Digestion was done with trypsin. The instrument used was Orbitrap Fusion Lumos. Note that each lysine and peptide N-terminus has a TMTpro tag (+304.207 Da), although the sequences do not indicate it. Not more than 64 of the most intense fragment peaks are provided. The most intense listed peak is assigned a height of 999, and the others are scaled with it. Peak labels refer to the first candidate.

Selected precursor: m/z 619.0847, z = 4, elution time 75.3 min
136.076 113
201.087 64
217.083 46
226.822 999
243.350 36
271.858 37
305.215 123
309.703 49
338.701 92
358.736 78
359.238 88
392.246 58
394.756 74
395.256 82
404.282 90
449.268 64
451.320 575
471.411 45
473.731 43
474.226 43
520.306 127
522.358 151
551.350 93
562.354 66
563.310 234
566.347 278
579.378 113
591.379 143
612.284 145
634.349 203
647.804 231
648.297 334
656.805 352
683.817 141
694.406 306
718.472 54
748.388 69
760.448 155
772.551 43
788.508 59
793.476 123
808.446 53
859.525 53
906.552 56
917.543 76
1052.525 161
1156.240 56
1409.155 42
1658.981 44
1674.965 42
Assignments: 451.320 [y1+ +K], 566.347 [y2+ +D], 694.406 [y3+ +Q], 793.476 [y4+ +V], 906.552 [y5+ +L], 392.246 [b1+ +S], 449.268 [b2+ +G], 563.310 [b3+ +N], 634.349 [b4+ +A], 748.388 [b5+ +N], 338.701 [y3-H2O++], 136.076 [imm(Y)], 305.215 [whole tag]
Top hit: SGNANTDYNAAIALVQDK
Estimated probability: 99%
Chemical formula: C94[13C]14H175N25[15N]4O36; Cleavages seen: 10 of 17; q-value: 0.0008; Measured neutral mass: 2472.310 Da; Residues whose order the peaks leave open: T6-A13